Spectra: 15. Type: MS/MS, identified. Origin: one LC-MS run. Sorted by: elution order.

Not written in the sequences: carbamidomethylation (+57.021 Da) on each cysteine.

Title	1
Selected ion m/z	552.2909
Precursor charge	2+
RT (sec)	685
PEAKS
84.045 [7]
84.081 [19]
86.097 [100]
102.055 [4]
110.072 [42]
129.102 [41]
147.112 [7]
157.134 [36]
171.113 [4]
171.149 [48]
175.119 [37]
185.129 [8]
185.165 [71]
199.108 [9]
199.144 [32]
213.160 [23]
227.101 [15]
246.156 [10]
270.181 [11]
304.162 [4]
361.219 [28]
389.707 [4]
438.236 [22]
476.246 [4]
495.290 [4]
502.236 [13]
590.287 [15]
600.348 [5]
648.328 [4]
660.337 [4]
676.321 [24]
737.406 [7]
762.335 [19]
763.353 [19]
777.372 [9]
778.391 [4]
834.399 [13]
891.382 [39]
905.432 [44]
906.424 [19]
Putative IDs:
1. VVAASPTSSER - almost certain
Labelled peaks:
imm E-H2O 84.045
imm E 102.055
a2 171.149
y1 175.119
b2 199.144
b3 270.181
y2 304.162
y6 676.321
y7 763.353
y8 834.399
y9 905.432

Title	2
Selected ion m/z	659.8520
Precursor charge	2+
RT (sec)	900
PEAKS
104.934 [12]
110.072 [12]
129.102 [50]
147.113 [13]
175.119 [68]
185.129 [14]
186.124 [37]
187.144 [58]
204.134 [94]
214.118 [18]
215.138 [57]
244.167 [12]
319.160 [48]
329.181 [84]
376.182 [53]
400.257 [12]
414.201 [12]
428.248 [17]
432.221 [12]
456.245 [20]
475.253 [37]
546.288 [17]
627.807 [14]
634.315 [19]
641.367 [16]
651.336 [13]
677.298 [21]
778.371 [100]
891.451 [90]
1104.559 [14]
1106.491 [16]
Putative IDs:
1. TLNVIGSGHQHR - almost certain
Labelled peaks:
imm H 110.072
y1 175.119
internal NV-CO 186.124
a2 187.144
internal NV 214.118
b2 215.138
b3 329.181
a4 400.257
b4 428.248
y5 634.315
p-NH3++ 651.336
y7 778.371
y8 891.451
y10 1104.559

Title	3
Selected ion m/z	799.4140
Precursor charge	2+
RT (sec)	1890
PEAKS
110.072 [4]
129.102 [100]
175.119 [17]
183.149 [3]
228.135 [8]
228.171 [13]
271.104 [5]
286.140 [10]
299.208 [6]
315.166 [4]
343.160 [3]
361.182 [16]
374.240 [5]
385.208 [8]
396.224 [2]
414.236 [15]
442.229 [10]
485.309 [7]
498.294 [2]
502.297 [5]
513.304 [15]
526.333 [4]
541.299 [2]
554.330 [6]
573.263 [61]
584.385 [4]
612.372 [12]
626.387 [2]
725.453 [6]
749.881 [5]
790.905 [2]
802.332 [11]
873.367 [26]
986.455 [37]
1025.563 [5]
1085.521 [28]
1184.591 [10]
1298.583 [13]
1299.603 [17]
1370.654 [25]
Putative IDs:
1. VKADVVLANDPDADR - almost certain
Labelled peaks:
y1 175.119
b2 228.171
internal ADV 286.140
b3 299.208
internal KAD 315.166
y3 361.182
internal ADVV 385.208
b4-H2O 396.224
b4 414.236
a5 485.309
b5 513.304
y5 573.263
b6 612.372
b7 725.453
y14++ 749.881
p-NH3++ 790.905
y7 802.332
y8 873.367
y9 986.455
b10 1025.563
y10 1085.521
y11 1184.591
y13 1370.654

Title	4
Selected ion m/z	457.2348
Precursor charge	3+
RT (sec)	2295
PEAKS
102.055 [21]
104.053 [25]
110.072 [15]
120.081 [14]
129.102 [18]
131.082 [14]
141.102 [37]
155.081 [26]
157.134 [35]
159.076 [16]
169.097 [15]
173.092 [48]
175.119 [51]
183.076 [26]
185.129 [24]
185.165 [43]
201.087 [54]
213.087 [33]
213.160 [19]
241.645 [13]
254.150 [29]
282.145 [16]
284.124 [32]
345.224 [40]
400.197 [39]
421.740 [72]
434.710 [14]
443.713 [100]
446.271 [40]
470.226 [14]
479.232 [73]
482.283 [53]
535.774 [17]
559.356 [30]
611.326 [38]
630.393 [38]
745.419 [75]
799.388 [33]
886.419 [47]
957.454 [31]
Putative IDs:
1. EAVLASGMEHGLR - almost certain
Labelled peaks:
a1 102.055
imm M 104.053
imm H 110.072
internal AS-CO 131.082
internal LA-CO 157.134
internal AS 159.076
a2 173.092
y1 175.119
b2-H2O 183.076
internal LA 185.129
internal VL-CO 185.165
b2 201.087
internal VL 213.160
y4++ 241.645
b3-H2O 282.145
y3 345.224
y7++ 400.197
y8-H2O++ 434.710
y8++ 443.713
y9-H2O++ 470.226
y9++ 479.232
y4 482.283
y10++ 535.774
y5 611.326
y7 799.388
y8 886.419
y9 957.454

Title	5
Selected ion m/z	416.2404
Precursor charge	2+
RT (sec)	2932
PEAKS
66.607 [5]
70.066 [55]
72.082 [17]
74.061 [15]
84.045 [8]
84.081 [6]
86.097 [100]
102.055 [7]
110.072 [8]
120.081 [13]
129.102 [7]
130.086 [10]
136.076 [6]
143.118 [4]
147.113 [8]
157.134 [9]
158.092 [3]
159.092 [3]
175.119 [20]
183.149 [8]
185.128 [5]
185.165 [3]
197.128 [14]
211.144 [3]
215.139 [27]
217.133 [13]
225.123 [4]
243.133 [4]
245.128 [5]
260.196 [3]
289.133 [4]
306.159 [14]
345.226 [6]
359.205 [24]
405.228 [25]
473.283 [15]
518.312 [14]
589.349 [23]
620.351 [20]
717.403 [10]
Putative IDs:
1. ELALVMR - almost certain
Labelled peaks:
imm V 72.082
imm E-H2O 84.045
imm L/I 86.097
a1 102.055
internal LA-CO 157.134
y1-NH3 158.092
y1 175.119
internal LA 185.128
a2 215.139
b2-H2O 225.123
b2 243.133
y2-NH3 289.133
y2 306.159
y3 405.228
y4 518.312
y5 589.349

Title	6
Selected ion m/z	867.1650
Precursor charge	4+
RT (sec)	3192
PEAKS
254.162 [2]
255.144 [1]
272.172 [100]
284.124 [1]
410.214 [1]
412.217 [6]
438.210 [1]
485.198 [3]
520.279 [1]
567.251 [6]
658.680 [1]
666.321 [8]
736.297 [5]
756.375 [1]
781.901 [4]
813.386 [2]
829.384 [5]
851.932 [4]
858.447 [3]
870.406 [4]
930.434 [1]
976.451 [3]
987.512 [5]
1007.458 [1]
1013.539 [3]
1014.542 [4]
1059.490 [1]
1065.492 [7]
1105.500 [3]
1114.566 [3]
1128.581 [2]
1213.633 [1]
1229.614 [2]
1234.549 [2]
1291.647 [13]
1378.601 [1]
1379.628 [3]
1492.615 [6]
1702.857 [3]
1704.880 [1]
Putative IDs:
1. VSGGHEVYFEESGNPEGKPVLFVHGGPGGGTDPR - highly likely
Labelled peaks:
y2-H2O 254.162
y2-NH3 255.144
y2 272.172
b6++ 284.124
a5 410.214
internal PEGK 412.217
b5 438.210
internal PGGGTD 485.198
b6 567.251
y20+++ 658.680
b7 666.321
y8 756.375
y16++ 781.901
y9 813.386
b8 829.384
y10 870.406
b9 976.451
y20++ 987.512
y11 1007.458
b32+++ 1065.492
b10 1105.500
b11 1234.549
b13 1378.601
b14 1492.615

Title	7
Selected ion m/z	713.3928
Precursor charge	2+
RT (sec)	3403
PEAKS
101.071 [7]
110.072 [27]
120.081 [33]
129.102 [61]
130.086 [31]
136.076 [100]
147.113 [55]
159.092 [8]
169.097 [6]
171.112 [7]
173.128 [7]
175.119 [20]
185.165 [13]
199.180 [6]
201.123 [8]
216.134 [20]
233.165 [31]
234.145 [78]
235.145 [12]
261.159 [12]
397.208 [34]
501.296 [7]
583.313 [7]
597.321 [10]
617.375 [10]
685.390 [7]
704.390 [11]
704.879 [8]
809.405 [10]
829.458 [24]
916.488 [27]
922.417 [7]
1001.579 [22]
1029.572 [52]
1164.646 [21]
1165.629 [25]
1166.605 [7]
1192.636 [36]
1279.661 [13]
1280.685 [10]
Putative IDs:
1. LFSIRPDSIYSK - almost certain
Labelled peaks:
imm F 120.081
y1-H2O 129.102
y1-NH3 130.086
imm Y 136.076
y1 147.113
internal SI-CO 173.128
internal SI 201.123
y2-H2O 216.134
a2 233.165
y2 234.145
b2 261.159
y3 397.208
y10++ 583.313
y5 597.321
b5 617.375
p-H2O++ 704.390
p-NH3++ 704.879
y7 809.405
b7 829.458
b8 916.488
a9 1001.579
b9 1029.572
a10 1164.646
y10 1165.629
b10 1192.636
b11 1279.661

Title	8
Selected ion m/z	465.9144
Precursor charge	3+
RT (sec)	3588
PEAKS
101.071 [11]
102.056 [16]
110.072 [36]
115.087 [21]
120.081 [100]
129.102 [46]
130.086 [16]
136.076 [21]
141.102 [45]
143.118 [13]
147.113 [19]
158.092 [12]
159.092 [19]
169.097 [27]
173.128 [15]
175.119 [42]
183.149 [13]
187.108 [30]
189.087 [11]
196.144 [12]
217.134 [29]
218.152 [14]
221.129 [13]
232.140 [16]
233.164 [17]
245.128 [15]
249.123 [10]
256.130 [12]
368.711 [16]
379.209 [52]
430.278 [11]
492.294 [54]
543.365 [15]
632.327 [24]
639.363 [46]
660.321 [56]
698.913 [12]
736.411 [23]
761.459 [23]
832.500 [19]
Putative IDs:
1. GRFGQGGPFLFGR - almost certain
Labelled peaks:
imm Q 101.071
imm F 120.081
y1-NH3 158.092
y1 175.119
internal PF-CO 217.134
y2 232.140
internal PF 245.128
y6++ 368.711
y3 379.209
y4 492.294
a7 632.327
y5 639.363
b7 660.321
y6 736.411

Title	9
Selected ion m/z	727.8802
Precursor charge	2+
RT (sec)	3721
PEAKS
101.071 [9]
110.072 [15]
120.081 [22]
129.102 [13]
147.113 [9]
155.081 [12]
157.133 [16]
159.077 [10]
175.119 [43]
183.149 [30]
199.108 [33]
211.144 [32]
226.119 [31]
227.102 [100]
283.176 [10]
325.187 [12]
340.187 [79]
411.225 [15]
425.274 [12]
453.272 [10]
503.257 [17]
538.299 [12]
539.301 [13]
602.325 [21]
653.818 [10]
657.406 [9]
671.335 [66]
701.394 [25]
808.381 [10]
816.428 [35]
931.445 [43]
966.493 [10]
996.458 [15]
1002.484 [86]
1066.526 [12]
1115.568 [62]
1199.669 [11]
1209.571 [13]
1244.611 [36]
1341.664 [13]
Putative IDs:
1. IPEIADDVVNVDR - almost certain
Labelled peaks:
y1 175.119
a2 183.149
internal PE-CO 199.108
b2 211.144
internal PE 227.102
b3 340.187
internal PEIA 411.225
a4 425.274
b4 453.272
y4 503.257
y5 602.325
y12++ 671.335
y6 701.394
y7 816.428
y8 931.445
y9 1002.484
y10 1115.568
y11 1244.611
y12 1341.664

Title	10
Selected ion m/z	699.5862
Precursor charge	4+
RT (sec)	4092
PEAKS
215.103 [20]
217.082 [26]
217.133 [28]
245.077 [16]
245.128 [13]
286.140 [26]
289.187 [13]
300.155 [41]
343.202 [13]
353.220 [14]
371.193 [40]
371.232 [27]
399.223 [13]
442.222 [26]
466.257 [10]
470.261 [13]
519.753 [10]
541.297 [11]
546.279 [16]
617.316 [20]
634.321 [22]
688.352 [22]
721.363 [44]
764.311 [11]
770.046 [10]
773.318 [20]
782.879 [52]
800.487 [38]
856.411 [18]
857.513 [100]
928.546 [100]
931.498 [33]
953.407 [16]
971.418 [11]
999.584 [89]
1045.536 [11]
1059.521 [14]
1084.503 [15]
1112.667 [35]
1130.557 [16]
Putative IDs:
1. YADAHGSAPTLFPAEHAEEIAAWNAR - highly likely
Labelled peaks:
y4 546.279
y5 617.316
y6 688.352
b8 773.318
y14++ 782.879
y15++ 856.411
b10-H2O 953.407
b10 971.418
y9 1059.521
b11 1084.503
y10 1130.557

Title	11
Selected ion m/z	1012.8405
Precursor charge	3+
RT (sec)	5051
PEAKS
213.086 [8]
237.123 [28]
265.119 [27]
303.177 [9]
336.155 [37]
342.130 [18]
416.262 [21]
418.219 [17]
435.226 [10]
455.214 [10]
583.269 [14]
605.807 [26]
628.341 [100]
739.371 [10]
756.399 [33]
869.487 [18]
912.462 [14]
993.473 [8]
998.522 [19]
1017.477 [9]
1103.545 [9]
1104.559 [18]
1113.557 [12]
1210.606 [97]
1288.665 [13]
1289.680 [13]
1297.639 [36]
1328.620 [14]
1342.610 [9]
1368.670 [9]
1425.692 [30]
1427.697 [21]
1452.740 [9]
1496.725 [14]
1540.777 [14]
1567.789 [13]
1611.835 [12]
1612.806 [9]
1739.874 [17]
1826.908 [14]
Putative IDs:
1. TYAVTWGTHPVDVLAGASPDELQPDLQR - almost certain
Labelled peaks:
internal PD 213.086
a2 237.123
b2 265.119
y2 303.177
b3 336.155
internal PDE 342.130
y3 416.262
b4 435.226
internal PDEL 455.214
internal PDELQ 583.269
y10++ 605.807
y5 628.341
y6-NH3 739.371
y6 756.399
y7 869.487
y17++ 912.462
y8 998.522
b9 1017.477
y9 1113.557
y10 1210.606
y11 1297.639
b12 1328.620
y12 1368.670
y13 1425.692
b13 1427.697
y14 1496.725
b14 1540.777
b17 1739.874
b18 1826.908

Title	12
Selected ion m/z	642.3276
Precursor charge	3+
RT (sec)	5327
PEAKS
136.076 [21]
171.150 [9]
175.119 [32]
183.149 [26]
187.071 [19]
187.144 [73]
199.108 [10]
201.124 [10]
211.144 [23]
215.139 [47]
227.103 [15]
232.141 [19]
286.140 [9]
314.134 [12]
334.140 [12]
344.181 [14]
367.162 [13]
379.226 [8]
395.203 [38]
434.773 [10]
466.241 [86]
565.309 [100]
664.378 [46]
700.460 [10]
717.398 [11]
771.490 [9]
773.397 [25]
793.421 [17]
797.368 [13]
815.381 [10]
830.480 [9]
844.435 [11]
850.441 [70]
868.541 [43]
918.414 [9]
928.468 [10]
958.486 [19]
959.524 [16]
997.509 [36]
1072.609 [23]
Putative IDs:
1. TLEPESASLFGEVVAYGR - almost certain
Labelled peaks:
imm Y 136.076
y1 175.119
internal GE 187.071
a2 187.144
internal EP-CO 199.108
internal SL 201.124
b2 215.139
internal EP 227.103
y2 232.141
internal GEV 286.140
internal PES 314.134
internal FGE 334.140
b3 344.181
y3 395.203
y4 466.241
y5 565.309
y6 664.378
y7 793.421
b8-H2O 797.368
b8 815.381
y8 850.441
b9 928.468
y9 997.509
Further peaks fit a co-eluting peptide: RLMASVDANTPALLWLR/3 at m/z 643.03, with y6 771.490, b7 773.397, b8 844.435, y7 868.541

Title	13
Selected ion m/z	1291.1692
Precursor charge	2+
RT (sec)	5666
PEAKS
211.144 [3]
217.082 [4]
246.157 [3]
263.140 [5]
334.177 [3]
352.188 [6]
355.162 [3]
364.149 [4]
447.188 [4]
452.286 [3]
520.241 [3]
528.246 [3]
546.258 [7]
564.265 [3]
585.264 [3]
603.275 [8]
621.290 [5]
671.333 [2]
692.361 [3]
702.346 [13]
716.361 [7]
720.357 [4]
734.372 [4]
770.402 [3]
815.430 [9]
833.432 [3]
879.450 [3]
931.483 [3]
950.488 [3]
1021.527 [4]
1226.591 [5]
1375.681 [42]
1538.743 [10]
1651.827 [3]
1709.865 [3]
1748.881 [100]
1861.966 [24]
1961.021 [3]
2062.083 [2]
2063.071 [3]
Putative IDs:
1. GVSEFTVLPLYPQEAASSTASSLAR - highly likely
Labelled peaks:
internal LP 211.144
internal SE 217.082
y2 246.157
b4-H2O 355.162
internal SEF 364.149
b5 520.241
b6-H2O 603.275
b6 621.290
a7 692.361
b7-H2O 702.346
b7 720.357
b8-H2O 815.430
b8 833.432
y9 879.450
y18++ 931.483
y10 950.488
y11 1021.527
y14 1375.681
y15 1538.743
y16 1651.827
y17 1748.881
y18 1861.966
y19 1961.021
y20 2062.083
y20 13C 2063.071

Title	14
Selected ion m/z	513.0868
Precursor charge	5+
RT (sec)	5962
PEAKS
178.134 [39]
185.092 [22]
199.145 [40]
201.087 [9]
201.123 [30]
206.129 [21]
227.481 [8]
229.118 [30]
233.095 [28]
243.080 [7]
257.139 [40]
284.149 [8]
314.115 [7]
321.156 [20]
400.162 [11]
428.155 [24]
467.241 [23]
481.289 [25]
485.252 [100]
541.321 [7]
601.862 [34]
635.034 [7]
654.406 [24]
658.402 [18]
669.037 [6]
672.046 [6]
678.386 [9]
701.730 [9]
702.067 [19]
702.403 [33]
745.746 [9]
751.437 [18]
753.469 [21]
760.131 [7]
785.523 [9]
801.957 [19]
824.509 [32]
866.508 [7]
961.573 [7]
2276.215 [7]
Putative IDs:
1. VVEMAETAKTWLGALHAVLTKHR - almost certain
Labelled peaks:
b2 199.145
y8++ 481.289
y4 541.321
y11++ 601.862
y17+++ 635.034
y5 654.406
y12++ 658.402
y19+++ 701.730
y19+++ 13C 702.067
y19+++ 13C2 702.403
y13++ 751.437
y6 753.469
y14++ 801.957
y7 824.509
y8 961.573

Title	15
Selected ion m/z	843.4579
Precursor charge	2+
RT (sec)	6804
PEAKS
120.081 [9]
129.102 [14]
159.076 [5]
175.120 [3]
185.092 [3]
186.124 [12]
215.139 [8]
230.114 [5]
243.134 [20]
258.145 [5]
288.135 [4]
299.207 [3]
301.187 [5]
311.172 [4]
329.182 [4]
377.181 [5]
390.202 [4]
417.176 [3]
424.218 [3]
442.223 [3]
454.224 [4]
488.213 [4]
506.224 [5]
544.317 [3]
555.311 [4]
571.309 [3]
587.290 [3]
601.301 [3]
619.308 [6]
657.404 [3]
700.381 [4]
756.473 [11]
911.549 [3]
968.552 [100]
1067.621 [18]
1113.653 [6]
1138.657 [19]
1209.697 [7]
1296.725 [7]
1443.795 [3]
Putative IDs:
1. LEFSAAVPDVLAALGGR - highly likely
Labelled peaks:
imm F 120.081
y1 175.120
a2 215.139
internal SAA 230.114
b2 243.134
internal SAAV 329.182
internal FSAA 377.181
b3 390.202
y6 544.317
b6-H2O 601.301
b6 619.308
y7 657.404
y8 756.473
y10 968.552
y11 1067.621
y12 1138.657
y13 1209.697
y14 1296.725
y15 1443.795
Further peaks fit a co-eluting peptide: TGVTTLTTAALELLGKP/2 at m/z 843.49, with b2 159.076, b3 258.145, y3 301.187, y9 911.549, y11 1113.653

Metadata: The origin of the sample is Myxococcus xanthus DK 1622. Conditions of this sample: strain: DK1622 derivative. Digestion: trypsin. Spectra were acquired on Q Exactive.